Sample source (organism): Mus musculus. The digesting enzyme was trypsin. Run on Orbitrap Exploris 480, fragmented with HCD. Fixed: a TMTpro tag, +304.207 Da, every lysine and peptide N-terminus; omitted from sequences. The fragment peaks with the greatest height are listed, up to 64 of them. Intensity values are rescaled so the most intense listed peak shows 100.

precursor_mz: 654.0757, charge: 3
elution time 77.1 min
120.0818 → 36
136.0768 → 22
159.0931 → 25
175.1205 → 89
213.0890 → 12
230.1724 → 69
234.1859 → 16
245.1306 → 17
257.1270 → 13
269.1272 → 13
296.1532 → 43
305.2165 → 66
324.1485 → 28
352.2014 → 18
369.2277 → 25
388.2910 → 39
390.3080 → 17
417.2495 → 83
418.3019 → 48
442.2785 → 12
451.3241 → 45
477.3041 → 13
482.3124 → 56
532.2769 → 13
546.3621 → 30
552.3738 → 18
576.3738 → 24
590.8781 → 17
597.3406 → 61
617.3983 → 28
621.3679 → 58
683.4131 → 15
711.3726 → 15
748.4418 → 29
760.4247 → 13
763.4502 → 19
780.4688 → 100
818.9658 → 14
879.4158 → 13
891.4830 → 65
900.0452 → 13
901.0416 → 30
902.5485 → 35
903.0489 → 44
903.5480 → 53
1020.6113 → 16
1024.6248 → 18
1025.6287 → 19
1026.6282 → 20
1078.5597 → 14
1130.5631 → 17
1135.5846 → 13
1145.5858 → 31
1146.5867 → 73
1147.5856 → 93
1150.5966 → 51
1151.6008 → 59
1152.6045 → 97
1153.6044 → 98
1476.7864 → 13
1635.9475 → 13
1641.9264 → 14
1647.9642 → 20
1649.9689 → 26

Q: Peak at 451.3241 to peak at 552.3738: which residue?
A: The gap comes to 101.0497. The residue that fits is threonine (T), residue mass 101.0477.

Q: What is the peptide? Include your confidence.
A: IQAMKPMTK
Estimated probability: 99%
Other contenders: none

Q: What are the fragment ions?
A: 451.3241 y1 | 552.3738 y2 | 683.4131 y3 | 780.4688 y4 | 418.3019 b1 | 546.3621 b2 | 617.3983 b3 | 748.4418 b4 | 590.8781 b5++ | 763.4502 y8-NH3++ | 390.3080 a1 | 305.2165 whole tag